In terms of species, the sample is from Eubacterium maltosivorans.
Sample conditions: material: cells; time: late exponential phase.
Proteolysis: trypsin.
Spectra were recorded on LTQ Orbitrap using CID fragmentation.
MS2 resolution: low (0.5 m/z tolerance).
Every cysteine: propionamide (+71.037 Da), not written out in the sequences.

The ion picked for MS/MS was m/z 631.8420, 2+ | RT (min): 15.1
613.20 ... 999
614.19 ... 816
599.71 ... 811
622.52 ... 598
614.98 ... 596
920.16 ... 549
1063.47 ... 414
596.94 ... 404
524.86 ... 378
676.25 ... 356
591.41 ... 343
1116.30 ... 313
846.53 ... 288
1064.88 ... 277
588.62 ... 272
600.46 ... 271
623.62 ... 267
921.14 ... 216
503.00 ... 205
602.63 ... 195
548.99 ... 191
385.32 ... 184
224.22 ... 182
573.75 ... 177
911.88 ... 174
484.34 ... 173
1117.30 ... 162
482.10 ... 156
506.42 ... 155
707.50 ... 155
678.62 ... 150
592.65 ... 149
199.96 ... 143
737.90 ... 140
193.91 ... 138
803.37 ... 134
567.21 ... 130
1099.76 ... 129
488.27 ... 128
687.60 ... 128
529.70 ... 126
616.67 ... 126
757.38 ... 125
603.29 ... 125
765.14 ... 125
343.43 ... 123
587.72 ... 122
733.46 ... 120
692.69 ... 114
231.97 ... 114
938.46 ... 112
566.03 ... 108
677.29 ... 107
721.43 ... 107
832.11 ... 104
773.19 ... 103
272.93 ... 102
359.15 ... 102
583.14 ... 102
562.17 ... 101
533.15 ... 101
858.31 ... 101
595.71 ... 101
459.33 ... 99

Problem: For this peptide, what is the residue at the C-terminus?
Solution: K (lysine).

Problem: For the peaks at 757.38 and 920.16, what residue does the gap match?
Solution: Taking the difference yields 162.78, in agreement with tyrosine (Y), residue mass 163.06.

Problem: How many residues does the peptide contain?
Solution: The peptide is 12 residues long.

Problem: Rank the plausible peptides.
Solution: AQGSDKGIYPVK
How sure: 0.95

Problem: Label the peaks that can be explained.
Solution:
| m/z | ion |
|---|---|
| 676.25 | y6 |
| 1063.47 | y10 |
| 199.96 | b2 |
| 757.38 | b8 |
| 920.16 | b9 |
| 1116.30 | b11 |
| 622.52 | p-H2O²⁺ |
| 677.29 | y6 isotope |
| 921.14 | b9 isotope |
| 1117.30 | b11 isotope |

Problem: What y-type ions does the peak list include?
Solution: y6 and y10.

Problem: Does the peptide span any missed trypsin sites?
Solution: 1: after K6.